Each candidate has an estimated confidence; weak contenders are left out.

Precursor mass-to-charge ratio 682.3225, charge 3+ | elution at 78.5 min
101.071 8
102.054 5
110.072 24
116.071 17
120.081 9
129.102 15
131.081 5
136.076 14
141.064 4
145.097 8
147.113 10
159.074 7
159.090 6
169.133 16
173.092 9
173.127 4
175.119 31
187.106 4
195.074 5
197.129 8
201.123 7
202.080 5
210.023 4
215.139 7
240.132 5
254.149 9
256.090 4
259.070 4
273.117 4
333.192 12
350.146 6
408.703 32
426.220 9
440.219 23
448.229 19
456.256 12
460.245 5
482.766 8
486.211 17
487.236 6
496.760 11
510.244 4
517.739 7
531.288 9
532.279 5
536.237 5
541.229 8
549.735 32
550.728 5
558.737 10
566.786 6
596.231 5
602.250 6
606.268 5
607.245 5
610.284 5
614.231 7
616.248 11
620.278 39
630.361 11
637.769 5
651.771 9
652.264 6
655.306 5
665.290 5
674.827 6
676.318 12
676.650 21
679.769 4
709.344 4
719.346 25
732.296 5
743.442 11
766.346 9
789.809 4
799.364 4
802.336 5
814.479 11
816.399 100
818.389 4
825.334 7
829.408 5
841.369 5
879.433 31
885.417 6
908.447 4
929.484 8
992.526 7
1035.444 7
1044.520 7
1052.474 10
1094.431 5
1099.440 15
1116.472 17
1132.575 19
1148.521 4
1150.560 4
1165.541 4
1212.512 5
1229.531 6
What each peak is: y1 at 175.12, y3 at 448.23, y5 at 620.28, y6 at 719.35, y7 at 816.40, y7 2+ at 408.70, y8 at 929.48, b11 at 1116.47, b11 2+ at 558.74, b16 2+ at 799.36, b4-NH3 at 486.21, b11-CH4SO at 1052.47, b11-NH3 at 1099.44, b11-H2O 2+ at 549.74, a1 at 101.07, precursor-H2O 3+ at 676.32, precursor-NH3 3+ at 676.65, internal GT-CO at 131.08, internal GT-H2O at 141.06, internal GT at 159.07, internal PV-CO at 169.13, internal PV at 197.13, internal PVG at 254.15, E immonium at 102.05, W immonium at 159.09
Proposed sequence: QM(ox)ARPGGEGTDLPVGDWSR
How sure: fairly confident, 90%
PTMs: oxidation on M2
Calculated mass: 2043.9432 Da
Mass error: +1.2 ppm
Intensity explained: 44%
Organism: Mus musculus
Observed mass: 2043.946 Da

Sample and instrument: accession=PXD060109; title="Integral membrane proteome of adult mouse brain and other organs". Species: Mus musculus. The sample: genotype: wild type; material: lung; extract: integral membrane fraction (carbonate-extracted); time: adult. Enzyme used for proteolysis: trypsin.